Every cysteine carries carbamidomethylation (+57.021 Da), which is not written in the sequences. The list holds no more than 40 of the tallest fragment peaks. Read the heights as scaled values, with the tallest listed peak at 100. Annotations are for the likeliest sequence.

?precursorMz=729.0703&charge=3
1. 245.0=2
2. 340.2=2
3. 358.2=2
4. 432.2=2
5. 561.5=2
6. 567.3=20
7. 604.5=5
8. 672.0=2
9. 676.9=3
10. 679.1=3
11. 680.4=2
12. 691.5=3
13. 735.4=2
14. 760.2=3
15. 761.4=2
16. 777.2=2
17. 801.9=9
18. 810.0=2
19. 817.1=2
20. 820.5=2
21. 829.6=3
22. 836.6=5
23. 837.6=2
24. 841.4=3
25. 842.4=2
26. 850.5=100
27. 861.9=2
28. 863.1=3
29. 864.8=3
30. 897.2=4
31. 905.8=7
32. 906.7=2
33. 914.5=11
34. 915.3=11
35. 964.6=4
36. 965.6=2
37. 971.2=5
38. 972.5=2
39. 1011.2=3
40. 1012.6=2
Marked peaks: y7 (836.6), y8 +K (964.6), y14^2 (801.9), y15^2 +P (850.5), y16^2 +E (914.5), y17^2 +I (971.2), y18^3 +S (676.9), b3 +[+42.0106]-DSI (358.2), b18-H2O^2 (1011.2), y7+i (837.6), y8+i (965.6)
Proposed sequence: [+42.0106]-DSIEPPARPTDKPLRLPLQ, unlikely
Measured neutral mass: 2184.189 Da

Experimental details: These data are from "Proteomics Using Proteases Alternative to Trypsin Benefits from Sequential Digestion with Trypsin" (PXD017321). The sample was taken from Schizosaccharomyces pombe OY26. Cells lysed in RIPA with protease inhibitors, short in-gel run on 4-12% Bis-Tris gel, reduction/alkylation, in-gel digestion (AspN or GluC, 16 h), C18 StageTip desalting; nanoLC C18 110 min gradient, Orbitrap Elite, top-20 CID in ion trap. Experimental condition: strain: oy26; material: whole cell lysate; extract: in-gel digest with AspN. For digestion, Asp-N was used. Instrument used: LTQ Orbitrap Elite. Fragmentation used: CID. Fragment m/z values are accurate only to about 0.5.